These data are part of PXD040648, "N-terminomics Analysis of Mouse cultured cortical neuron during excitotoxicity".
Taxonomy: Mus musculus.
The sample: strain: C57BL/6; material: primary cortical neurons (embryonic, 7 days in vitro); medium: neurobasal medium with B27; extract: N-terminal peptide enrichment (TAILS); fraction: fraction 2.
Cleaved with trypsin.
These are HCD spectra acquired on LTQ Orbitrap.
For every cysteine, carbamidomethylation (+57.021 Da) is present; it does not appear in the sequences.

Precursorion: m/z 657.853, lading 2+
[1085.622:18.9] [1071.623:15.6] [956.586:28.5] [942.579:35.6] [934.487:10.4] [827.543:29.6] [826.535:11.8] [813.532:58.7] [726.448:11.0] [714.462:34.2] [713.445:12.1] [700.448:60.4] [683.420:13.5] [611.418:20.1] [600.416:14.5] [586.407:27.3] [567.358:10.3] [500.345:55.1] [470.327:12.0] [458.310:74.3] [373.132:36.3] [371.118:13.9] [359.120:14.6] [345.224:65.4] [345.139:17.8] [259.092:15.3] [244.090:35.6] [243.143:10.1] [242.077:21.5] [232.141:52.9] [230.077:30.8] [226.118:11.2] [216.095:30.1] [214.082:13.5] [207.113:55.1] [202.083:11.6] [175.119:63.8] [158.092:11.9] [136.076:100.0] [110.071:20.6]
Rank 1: none found
Measured neutral mass: 1313.691 Da